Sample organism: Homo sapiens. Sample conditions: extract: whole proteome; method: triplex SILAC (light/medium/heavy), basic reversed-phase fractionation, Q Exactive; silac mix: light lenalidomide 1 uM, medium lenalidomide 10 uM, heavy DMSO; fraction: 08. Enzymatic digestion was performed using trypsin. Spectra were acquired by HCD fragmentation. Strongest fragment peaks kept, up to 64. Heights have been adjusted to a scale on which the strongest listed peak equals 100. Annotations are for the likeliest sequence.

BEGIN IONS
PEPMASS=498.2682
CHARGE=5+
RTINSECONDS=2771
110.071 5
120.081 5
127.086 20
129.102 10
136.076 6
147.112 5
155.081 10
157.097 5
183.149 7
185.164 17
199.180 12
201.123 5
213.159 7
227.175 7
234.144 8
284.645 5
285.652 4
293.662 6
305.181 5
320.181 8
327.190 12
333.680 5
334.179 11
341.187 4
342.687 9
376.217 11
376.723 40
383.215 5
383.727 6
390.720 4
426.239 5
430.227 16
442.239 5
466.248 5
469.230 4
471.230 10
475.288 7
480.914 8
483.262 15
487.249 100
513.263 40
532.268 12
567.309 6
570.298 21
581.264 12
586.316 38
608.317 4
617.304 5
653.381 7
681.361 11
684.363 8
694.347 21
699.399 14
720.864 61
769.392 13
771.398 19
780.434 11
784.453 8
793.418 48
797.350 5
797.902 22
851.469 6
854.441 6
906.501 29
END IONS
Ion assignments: 110.071: immonium H | 129.102: a2 | 147.112: y1 | 157.097: b2 | 234.144: y2 | 285.652: b5 2+ | 305.181: y3 | 334.179: b6 2+ | 376.217: y4 | 390.720: b7 2+ | 442.239: b4 | 471.230: GERQ internal | 475.288: y5 | 480.914: y13 3+ | 513.263: y14 3+ | 532.268: y15 3+ | 570.298: b5 | 720.864: y13 2+ | 769.392: y14 2+ | 780.434: b7 | 797.902: y15 2+ | 854.441: y16 2+
Candidate: VGERQPLLGPPESMREHVVAASK
Confidence: 99%
Modified residues: none | Mass error: -0.7 ppm